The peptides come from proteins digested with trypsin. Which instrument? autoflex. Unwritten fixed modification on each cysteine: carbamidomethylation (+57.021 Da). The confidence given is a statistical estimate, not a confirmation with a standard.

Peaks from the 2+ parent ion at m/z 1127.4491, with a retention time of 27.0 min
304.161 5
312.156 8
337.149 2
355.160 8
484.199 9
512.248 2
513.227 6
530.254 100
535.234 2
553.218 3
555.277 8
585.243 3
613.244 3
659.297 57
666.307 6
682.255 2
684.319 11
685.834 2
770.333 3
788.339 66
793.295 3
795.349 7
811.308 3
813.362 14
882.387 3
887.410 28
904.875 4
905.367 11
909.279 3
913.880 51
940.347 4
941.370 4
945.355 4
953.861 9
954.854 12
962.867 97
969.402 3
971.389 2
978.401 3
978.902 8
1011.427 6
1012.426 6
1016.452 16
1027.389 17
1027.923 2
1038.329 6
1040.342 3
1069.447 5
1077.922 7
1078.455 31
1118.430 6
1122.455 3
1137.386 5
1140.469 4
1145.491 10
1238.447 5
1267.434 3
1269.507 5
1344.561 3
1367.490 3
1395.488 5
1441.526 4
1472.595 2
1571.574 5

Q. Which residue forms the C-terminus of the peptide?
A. The residue is arginine (R).

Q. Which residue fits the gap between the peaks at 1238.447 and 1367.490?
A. The residue mass of glutamate (E) is 129.043, which matches the gap of 129.043.

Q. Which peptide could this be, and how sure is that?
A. VTEPQEES(ph)EEEVEEPEER
Certainty: high
Other contenders: none close

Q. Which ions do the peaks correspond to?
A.
- y2, 304.161
- b3-H2O, 312.156
- int. EPQ-H2O, 337.149
- int. EPQ, 355.160
- y4-H2O, 512.248
- y4-NH3, 513.227
- y4, 530.254
- b5, 555.277
- y5, 659.297
- b6-H2O, 666.307
- b6, 684.319
- y6-H2O, 770.333
- y6, 788.339
- b7-H2O, 795.349
- b7, 813.362
- b8-H3PO4, 882.387
- y7, 887.410
- y15-H3PO4(2+), 913.880
- y15-H2O(2+), 953.861
- y15(2+), 962.867
- y16-H3PO4(2+), 978.401
- b9-H3PO4, 1011.427
- b9-H3PO4 M+1, 1012.426
- y8, 1016.452
- y16(2+), 1027.389
- y17(2+), 1077.922
- precursor-H3PO4(2+), 1078.455
- precursor-H2O(2+), 1118.430
- b10-H3PO4, 1140.469
- y9, 1145.491
- b10, 1238.447
- b11-H3PO4, 1269.507
- b11, 1367.490
- y11, 1441.526
- y12-H3PO4, 1472.595

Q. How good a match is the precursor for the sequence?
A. The theoretical value, m/z 1127.4496, yields a relative error of -0.4 ppm.

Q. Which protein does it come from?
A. Ras GTPase-activating protein-binding protein 1 (G3BP1, Q13283), residues 142 to 159.